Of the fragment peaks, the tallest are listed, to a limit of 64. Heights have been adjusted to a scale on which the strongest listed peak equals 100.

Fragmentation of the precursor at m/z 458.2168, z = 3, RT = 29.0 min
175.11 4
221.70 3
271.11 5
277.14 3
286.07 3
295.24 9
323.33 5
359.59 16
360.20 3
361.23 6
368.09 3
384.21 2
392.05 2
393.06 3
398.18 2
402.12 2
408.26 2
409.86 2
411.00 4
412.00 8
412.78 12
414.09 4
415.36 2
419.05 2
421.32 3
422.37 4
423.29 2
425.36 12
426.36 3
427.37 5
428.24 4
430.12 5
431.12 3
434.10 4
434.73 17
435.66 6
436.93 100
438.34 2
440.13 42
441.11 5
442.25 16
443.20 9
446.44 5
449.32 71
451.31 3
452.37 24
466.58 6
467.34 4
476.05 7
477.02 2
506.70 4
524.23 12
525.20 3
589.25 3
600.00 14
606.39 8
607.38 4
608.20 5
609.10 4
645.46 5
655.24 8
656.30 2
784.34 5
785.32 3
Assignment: (tmtpro)-HM(ox)EMYADR - good
Mods: a TMTpro tag on the N-terminus and oxidation on M2
Chemical formula: C51[13C]7H90N14[15N]2O18S2
Calculated monoisotopic mass: 1371.6236 Da
Precursor mass error: +3.6 ppm
Share of listed intensity explained: 25%
Source protein: Acetyl-CoA carboxylase 1 (ACACA, Q13085)
Residues: 2104-2111
Species: Homo sapiens
Observed mass: 1371.629 Da
Ions assigned: y1 (175.11); b2²⁺ (295.24); b3²⁺ (359.59); y3 (361.23); b4²⁺ (425.36); b1 (442.25); prec-H2O³⁺ (452.37); b5²⁺ (506.70); y4 (524.23); y4 isotope (525.20); b2 (589.25); b7²⁺ (600.00); y5 (655.24); y5 isotope (656.30); y6 (784.34); y6 isotope (785.32)

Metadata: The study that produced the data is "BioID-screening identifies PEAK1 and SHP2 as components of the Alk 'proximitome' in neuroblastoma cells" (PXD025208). Sampled organism(s): Homo sapiens. Experimental condition: strain: neuroblastoma cell line expressing inducible ALK-BirA*; material: cells; extract: streptavidin pull-down of biotinylated proteins. For digestion, trypsin was used. The instrument was Orbitrap Fusion Lumos, and the fragmentation method was CID. Fragment m/z values are accurate only to about 0.5.